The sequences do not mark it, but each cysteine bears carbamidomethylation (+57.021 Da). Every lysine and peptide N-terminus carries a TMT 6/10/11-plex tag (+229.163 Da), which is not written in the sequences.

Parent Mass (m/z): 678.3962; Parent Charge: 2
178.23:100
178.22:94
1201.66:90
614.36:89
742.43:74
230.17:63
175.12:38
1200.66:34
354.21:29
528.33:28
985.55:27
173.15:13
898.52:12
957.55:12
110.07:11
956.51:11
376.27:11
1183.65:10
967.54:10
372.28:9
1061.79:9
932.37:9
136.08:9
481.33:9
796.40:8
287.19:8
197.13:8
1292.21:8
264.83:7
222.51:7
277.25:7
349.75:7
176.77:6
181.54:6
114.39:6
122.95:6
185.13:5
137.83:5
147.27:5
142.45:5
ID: GLQVDVGSPVR (0.99)
Modifications: only the fixed ones | Formula: C56[13C]4H103N16[15N]O18 | Theoretical neutral mass: 1354.7772 Da | Precursor error: +0.5 ppm | Matched intensity: 45% | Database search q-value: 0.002 | Protein: Ubiquitin carboxyl-terminal hydrolase CYLD (Cyld, Q66H62) | Protein positions: 122-132 | Protein's organism: Rattus norvegicus | Precursor neutral mass: 1354.778 Da | Order not shown by the fragments: V4-D5, V6-G7, P9-V10
Labelled peaks: 175.12 = y1, 230.17 = whole tag, 287.19 = b1, 354.21 = y3-NH3, 372.28 = a2, 528.33 = b3, 614.36 = y6, 742.43 = b5, 898.52 = b7, 956.51 = y9, 957.55 = a8, 967.54 = b8-H2O, 985.55 = b8

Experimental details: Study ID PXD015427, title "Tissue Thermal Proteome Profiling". Sample organism: Rattus norvegicus. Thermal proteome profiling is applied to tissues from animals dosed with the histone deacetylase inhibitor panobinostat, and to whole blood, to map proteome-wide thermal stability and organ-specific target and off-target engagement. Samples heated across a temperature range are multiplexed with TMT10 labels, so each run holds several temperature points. Digested with trypsin. Fragmentation: HCD; instrument: Q Exactive.